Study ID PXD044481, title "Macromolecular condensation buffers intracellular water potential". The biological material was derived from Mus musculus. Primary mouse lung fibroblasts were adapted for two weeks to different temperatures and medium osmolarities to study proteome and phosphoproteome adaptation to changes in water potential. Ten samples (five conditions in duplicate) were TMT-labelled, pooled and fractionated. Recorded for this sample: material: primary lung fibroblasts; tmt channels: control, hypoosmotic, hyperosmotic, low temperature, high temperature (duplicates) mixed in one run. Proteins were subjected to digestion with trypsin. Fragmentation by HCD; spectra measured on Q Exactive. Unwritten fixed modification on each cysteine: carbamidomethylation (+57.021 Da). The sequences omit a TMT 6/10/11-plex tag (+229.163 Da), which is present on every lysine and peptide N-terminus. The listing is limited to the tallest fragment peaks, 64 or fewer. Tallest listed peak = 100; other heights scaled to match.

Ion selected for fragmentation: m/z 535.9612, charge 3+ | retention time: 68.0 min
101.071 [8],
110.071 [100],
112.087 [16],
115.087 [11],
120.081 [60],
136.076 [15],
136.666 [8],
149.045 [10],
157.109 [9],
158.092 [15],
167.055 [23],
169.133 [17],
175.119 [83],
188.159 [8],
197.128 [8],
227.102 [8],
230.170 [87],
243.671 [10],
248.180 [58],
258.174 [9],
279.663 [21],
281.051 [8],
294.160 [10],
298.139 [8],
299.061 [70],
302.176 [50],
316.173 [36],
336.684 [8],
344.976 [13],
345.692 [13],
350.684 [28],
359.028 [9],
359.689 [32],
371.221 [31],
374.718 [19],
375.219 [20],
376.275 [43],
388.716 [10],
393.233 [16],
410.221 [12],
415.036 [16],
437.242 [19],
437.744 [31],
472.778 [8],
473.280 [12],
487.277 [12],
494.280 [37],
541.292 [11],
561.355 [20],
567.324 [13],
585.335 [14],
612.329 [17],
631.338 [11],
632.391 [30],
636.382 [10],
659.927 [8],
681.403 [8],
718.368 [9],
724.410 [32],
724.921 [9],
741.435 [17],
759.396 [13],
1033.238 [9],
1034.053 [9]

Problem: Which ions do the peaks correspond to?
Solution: 175.119 = y1+ +R | 258.174 = y4++ +ALR | 741.435 = y6+ +PE | 371.221 = y6++ | 393.233 = b1+ +Y | 494.280 = b2+ +T | 631.338 = b3+ +H | 316.173 = b3++ | 718.368 = b4+ +S | 359.689 = b4++ | 157.109 = y1-H2O+ | 158.092 = y1-NH3+ | 724.410 = y6-NH3+ | 350.684 = b4-H2O++ | 298.139 = internal PEA | 567.324 = internal PEALR | 110.071 = imm. H | 112.087 = imm. R-NH3 | 120.081 = imm. F | 136.076 = imm. Y | 230.170 = whole tag

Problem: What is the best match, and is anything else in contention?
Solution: YTHSFPEALRR
P(correct): 99%
Competing matches: none in contention

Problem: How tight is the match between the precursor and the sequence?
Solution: -0.5 ppm, based on a calculated m/z of 535.9615.

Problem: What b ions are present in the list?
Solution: b1, b2, b3 and b4.